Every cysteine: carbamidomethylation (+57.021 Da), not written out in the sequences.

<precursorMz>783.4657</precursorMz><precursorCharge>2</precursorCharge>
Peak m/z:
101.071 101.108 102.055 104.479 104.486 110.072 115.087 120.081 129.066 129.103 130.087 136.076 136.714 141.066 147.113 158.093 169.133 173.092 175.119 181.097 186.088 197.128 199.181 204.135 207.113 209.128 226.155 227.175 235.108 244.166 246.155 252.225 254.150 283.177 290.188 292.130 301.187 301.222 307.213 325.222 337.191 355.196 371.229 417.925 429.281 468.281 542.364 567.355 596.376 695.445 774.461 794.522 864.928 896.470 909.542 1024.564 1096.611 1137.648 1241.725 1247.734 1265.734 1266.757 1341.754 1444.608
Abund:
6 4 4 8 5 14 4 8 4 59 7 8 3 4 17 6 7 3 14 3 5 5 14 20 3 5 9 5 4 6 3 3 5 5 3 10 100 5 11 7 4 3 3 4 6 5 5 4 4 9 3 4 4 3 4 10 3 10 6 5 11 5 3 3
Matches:
  KPVGTLVVDDLKPGK | very strong
Mods: none | Theoretical neutral mass: 1564.9188 Da | Precursor mass error: -1.3 ppm | Intensity explained: 65% | Backbone bonds with an ion: 11 of 14 | Order taken from the database: K1-P2, G4-L6
Ion assignments:
301.187  y3
129.103  y1-H2O
204.135  y2
147.113  y1
1265.734  b12
307.213  b3-H2O
1137.648  b11
1024.564  b10
226.155  b2
695.445  b7
325.222  b3
169.133  internal PV-CO
130.087  y1-NH3
1241.725  y12
429.281  y4
254.150  internal PVG
197.128  internal PV
542.364  y5
283.177  y3-H2O
209.128  b2-NH3
1247.734  b12-H2O
468.281  internal PVGTL
909.542  b9
794.522  b8
596.376  b6
101.108  a1
774.461  precursor-H2O++
371.229  internal VGTL
355.196  internal PVGT

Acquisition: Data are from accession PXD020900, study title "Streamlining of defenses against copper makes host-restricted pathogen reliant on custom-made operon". The sample originates from Bordetella bronchiseptica. Sample conditions: material: cells; medium: Stainer-Scholte medium. Digestion: trypsin. The spectra were recorded on Q Exactive.